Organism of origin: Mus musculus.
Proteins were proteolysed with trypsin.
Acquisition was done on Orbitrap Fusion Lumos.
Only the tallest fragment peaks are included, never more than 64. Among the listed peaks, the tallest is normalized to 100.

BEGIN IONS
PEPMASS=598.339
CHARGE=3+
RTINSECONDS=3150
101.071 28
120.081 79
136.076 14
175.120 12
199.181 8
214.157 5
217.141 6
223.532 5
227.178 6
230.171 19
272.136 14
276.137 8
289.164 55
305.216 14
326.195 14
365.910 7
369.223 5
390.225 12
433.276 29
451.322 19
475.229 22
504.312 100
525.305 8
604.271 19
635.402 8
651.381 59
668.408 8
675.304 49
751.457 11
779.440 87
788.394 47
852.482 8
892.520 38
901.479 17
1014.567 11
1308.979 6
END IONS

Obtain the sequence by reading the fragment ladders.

A precursor at m/z 598.339 with charge 3+ means a neutral mass of 1791.995 Da.

The y series is read from the C-terminus and starts from water plus a proton (19.018):
y1 175.120: +156.102 = R
y2 289.164: +114.044 = N
y 475.229: +186.065 = possibly W, or A + D, or E + G
y 604.271: +129.042 = E
y 675.304: +71.033 = A
y 788.394: +113.090 = L/I
y 901.479: +113.085 = L/I
y 1014.567: +113.088 = L/I
Step from the final y ion to the whole peptide (MH+): 778.44 = residues left unassigned

b fragments, read from the N-terminus, starting with one proton (1.007):
b1 433.276: +432.269 = Q with the terminal +304.21
b2 504.312: +71.036 = A
b3 651.381: +147.069 = F
b4 779.440: +128.059 = Q
b5 892.520: +113.080 = L/I

So far the sequence reads [+304.2071]-QAFQLLLAE[186.065 Da]NR, with masses in place of the unread parts. Mass does not tell L from I, so L stands for either.

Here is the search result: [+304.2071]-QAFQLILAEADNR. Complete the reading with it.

AD weighs 186.064, for the gap of 186.065.
The peptide's calculated mass is 1791.980 Da.

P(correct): 99%
Interpreted peaks: 101.071 -> imm(Q) | 120.081 -> imm(F) | 175.120 -> y1 | 199.181 -> LI-CO internal | 227.178 -> LI internal | 272.136 -> y2-NH3 | 276.137 -> FQ internal | 289.164 -> y2 | 305.216 -> cleaved tag | 433.276 -> b1 | 475.229 -> y4 | 504.312 -> b2 | 604.271 -> y5 | 651.381 -> b3 | 675.304 -> y6 | 779.440 -> b4 | 788.394 -> y7 | 892.520 -> b5 | 901.479 -> y8 | 1014.567 -> y9